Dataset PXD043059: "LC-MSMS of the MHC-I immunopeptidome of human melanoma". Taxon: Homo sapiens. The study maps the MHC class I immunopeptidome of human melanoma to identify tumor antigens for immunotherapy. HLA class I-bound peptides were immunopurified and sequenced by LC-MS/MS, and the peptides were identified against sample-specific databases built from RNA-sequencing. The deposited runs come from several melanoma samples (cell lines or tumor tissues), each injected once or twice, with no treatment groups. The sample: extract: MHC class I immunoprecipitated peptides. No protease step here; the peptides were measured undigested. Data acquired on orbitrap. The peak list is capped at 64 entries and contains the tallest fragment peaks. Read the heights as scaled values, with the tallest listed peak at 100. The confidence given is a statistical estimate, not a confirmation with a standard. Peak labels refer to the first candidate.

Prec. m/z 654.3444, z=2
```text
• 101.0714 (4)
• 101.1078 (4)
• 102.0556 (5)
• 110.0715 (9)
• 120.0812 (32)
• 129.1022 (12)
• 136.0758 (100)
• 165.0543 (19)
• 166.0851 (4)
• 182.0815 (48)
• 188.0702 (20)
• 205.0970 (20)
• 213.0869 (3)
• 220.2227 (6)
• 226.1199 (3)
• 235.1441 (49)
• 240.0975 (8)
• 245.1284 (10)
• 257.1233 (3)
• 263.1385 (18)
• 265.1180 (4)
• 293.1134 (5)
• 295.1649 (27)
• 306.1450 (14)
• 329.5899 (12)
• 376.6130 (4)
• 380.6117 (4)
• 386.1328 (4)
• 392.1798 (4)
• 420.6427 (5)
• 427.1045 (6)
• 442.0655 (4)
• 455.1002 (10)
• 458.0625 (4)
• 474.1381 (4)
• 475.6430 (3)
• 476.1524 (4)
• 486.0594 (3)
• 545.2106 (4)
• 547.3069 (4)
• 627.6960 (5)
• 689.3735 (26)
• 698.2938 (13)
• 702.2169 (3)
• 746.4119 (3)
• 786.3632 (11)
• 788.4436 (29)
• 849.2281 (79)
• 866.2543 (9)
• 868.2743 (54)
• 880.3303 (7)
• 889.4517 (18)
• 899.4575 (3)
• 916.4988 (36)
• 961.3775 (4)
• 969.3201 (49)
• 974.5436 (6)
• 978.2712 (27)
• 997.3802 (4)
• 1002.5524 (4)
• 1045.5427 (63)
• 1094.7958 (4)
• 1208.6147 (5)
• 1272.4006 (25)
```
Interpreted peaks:
101.0714  imm. Q
102.0556  imm. E
136.0758  imm. Y
205.0970  y1
235.1441  a2
245.1284  b2-H2O
263.1385  b2
265.1180  int YE-CO
293.1134  int YE
306.1450  y2
392.1798  b3
689.3735  y5
788.4436  y6
889.4517  b7
916.4988  y7
1045.5427  y8
1208.6147  y9
Sequences that fit: {"VYEQVNRITW": "confident"}
Formula: C60H90N16O17; Precursor error: +5.5 ppm; Matched intensity: 41%; Backbone bonds with an ion: 8 of 9; Neutral mass: 1306.674 Da; Residues the ladder does not order: N6-R7